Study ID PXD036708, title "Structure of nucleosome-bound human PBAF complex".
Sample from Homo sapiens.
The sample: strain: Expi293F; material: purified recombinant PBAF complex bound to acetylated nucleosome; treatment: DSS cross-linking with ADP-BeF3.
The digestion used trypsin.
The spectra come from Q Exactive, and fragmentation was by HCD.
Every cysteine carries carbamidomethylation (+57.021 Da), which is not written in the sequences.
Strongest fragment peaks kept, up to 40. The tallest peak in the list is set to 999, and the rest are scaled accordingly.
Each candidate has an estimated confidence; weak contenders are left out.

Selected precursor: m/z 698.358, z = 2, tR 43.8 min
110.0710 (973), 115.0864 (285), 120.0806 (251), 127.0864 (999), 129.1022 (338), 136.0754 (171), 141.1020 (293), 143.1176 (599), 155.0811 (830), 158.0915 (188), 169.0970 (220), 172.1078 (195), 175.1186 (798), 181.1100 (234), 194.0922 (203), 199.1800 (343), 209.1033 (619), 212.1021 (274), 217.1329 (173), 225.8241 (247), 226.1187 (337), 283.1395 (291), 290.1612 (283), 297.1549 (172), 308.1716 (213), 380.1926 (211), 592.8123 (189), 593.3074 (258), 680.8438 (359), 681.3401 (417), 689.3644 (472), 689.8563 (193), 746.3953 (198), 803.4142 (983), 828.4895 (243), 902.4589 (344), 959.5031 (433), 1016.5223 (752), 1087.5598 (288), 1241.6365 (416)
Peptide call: GPGPAGGVGGPGAAAFR - 99%
Molecular formula: C61H94N20O18
Share of listed intensity explained: 59%
Backbone bonds with an ion: 9 of 16
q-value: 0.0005
From protein: SWI/SNF-related matrix-associated actin-dependent regulator of chromatin subfamily D member 2 (SMARCD2, Q92925)
Position in protein: 44-60
Species: Homo sapiens
Neutral mass: 1394.701 Da
Residues the ladder does not order: G1-P2, G7-V8, P11-F16
Assigned peaks: 127.09: a2 | 803.41: y9 | 155.08: b2 | 175.12: y1 | 1016.52: y12 | 689.36: y7 | 959.50: y11 | 1241.64: y15 | 226.12: int GPA | 141.10: int PA-CO | 283.14: int GPAG | 1087.56: y13 | 212.10: b3 | 593.31: b8 | 120.08: immonium F | 169.10: int PA | 380.19: b5 | 194.09: b3-H2O | 746.40: y8 | 592.81: y14^2 | 158.09: y1-NH3 | 297.15: int PGAA